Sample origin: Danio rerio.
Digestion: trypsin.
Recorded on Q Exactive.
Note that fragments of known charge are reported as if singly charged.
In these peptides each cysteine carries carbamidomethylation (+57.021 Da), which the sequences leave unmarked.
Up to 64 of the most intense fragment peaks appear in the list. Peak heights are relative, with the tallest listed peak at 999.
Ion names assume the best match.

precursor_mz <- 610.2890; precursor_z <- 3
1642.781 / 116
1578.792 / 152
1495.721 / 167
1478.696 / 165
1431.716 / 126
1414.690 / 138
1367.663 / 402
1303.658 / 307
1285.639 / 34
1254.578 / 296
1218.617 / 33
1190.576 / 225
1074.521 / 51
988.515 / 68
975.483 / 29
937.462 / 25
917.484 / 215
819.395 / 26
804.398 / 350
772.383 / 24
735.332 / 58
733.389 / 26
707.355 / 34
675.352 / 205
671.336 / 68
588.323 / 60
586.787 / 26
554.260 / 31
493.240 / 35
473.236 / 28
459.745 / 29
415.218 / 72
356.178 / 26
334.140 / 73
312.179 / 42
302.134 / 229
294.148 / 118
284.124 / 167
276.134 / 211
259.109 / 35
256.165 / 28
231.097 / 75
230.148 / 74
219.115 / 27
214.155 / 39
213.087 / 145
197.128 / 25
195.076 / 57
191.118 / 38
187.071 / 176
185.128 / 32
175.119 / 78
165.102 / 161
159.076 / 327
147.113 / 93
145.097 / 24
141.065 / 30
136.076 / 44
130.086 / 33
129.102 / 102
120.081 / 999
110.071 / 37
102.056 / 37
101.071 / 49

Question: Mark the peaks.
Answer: 147.113 -> y1+ +K, 294.148 -> y2+ +M(ox), 735.332 -> y6+, 554.260 -> y9++ +DRT, 1254.578 -> y10+ +F, 1367.663 -> y11+ +L, 1495.721 -> y12+ +Q, 1642.781 -> y13+ +F, 187.071 -> b2+ +DA, 334.140 -> b3+ +F, 129.102 -> y1-H2O+, 130.086 -> y1-NH3+, 230.148 -> y2-CH4SO+, 473.236 -> y4-CH4SO+, 671.336 -> y6-CH4SO+, 772.383 -> y7-CH4SO+, 1190.576 -> y10-CH4SO+, 1303.658 -> y11-CH4SO+, 1431.716 -> y12-CH4SO+, 1478.696 -> y12-NH3+, 1578.792 -> y13-CH4SO+, 159.076 -> a2+, 191.118 -> internal AF-CO, 219.115 -> internal AF, 276.134 -> internal FQ, 101.071 -> Imm-Q, 102.056 -> Imm-E, 120.081 -> Imm-F

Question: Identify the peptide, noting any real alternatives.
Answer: DAFQLFDRTPTNEM(ox)K
ID confidence: high, 99%
Alternative assignments: n/a

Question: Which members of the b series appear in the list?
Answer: b2 and b3.